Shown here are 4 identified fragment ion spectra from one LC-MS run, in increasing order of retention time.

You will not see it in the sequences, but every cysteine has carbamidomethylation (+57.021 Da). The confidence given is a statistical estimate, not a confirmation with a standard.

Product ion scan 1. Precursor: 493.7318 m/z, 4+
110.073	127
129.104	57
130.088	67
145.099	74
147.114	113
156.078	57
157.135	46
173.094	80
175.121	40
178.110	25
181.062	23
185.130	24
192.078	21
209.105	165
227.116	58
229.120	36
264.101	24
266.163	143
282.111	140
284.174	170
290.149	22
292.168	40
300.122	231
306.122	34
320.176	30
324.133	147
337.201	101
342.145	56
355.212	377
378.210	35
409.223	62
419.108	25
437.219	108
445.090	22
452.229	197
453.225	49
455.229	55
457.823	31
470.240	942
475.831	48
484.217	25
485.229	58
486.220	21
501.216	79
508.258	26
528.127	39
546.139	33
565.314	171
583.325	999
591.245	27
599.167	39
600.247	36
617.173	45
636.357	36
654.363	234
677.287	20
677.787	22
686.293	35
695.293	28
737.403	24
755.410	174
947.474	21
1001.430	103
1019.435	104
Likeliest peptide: [Acetyl]-VEERSERECTALDAHK [fairly confident]
Taxon: Homo sapiens
Peak identities:
583.325  y5
470.240  y4
355.212  y3
654.363  y6
452.229  y4-H2O
755.410  y7
565.314  y5-H2O
284.174  y2
209.105  internal AH
324.133  internal DAH
266.163  y2-H2O
110.073  Imm-H
147.114  y1
437.219  internal LDAH
337.201  y3-H2O
173.094  internal TA
145.099  internal TA-CO
130.088  y1-NH3
129.104  y1-H2O
157.135  internal AL-CO
292.168  y5^2
229.120  internal LD
636.357  y6-H2O
378.210  y7^2
178.110  y3^2
185.130  internal AL
737.403  y7-H2O

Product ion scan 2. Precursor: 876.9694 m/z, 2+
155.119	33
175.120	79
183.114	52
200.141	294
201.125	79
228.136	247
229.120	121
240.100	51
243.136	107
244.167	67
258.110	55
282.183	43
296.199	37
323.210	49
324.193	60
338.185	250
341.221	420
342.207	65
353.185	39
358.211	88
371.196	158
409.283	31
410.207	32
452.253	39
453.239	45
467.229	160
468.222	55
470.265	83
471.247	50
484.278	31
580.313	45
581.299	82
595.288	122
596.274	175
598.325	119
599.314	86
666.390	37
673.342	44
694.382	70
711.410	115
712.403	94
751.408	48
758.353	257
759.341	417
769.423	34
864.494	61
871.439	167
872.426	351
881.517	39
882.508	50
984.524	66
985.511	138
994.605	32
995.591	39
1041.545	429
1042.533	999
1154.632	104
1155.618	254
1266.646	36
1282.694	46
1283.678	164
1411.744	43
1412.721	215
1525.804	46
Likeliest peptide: NLIEQIGLLYQ[Deamidated]EYR [confident]
Taxon: Homo sapiens
Peak identities:
1042.533  y8
341.221  b3
759.341  y5
872.426  y6
200.141  a2
1155.618  y9
338.185  y2
228.136  b2
1412.721  y11
596.274  y4
1283.678  y10
467.229  y3
371.196  internal IEQ
985.511  y7
598.325  b5
711.410  b6
243.136  internal IE
470.265  b4
581.299  b5-NH3
175.120  y1
694.382  b6-NH3
864.494  b8-NH3
324.193  b3-NH3
258.110  internal EQ
240.100  internal EQ-H2O
323.210  b3-H2O
751.408  b7-NH3
1525.804  y12
580.313  b5-H2O
453.239  b4-NH3
881.517  b8
452.253  b4-H2O
353.185  internal IEQ-H2O
1266.646  y10-NH3
994.605  b9
484.278  internal LIEQ

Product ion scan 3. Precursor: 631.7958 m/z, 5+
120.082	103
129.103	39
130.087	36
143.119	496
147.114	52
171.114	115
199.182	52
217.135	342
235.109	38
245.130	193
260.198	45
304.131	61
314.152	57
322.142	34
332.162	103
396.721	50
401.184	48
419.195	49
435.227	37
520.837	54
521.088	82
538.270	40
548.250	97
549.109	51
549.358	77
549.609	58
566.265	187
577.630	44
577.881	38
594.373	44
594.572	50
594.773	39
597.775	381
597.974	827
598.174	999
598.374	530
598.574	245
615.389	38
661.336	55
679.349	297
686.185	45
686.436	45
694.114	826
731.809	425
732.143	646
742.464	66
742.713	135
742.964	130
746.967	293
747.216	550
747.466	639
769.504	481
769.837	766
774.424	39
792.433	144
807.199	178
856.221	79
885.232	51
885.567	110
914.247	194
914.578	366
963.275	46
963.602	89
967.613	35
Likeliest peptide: GLPFSSFLILPFQRITRLKLLVQNILK [fairly confident]
Taxon: Homo sapiens
Peak identities:
598.174  y25^5 2nd isotope
597.974  y25^5 isotope
694.114  y17^3
769.837  y19^3 isotope
732.143  y18^3 isotope
598.374  y25^5 3rd isotope
143.119  a2
769.504  y19^3
731.809  y18^3
597.775  y25^5
914.578  y23^3 isotope
679.349  internal PFSSFL
914.247  y23^3
566.265  internal PFSSF
807.199  y20^3
171.114  b2
885.567  y22^3 isotope
332.162  internal PFS
120.082  Imm-F
963.602  y24^3 isotope
856.221  y21^3
304.131  internal FSS-H2O
314.152  internal PFS-H2O
147.114  y1
885.232  y22^3
419.195  internal PFSS
963.275  y24^3
260.198  y2
129.103  y1-H2O
615.389  y5
435.227  internal SSFL
130.087  y1-NH3
322.142  internal FSS

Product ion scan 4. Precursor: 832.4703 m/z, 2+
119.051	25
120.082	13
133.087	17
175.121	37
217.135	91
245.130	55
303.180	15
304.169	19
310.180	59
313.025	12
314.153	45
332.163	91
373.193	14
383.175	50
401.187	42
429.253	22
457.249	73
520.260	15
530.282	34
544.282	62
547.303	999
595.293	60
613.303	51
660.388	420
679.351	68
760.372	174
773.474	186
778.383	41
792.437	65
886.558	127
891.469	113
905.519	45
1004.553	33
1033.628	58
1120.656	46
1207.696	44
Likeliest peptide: [Acetyl]-GLPFSSFLILPFQR [confident]
Taxon: Homo sapiens
Peak identities:
547.303  y4
660.388  y5
773.474  y6
760.372  b7-H2O
886.558  y7
891.469  b8
332.163  internal PFS
217.135  internal PF-CO
457.249  b4
679.351  internal PFSSFL
544.282  b5
310.180  b3
1033.628  y8
245.130  internal PF
613.303  b6-H2O
1120.656  y9
314.153  internal PFS-H2O
1207.696  y10
778.383  b7
175.121  y1
530.282  y4-NH3
1004.553  b9
429.253  a4
303.180  y2
373.193  internal PFQ
120.082  Imm-F

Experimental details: The analysed material came from Homo sapiens. Enzyme used for proteolysis: trypsin. The method of fragmentation was HCD.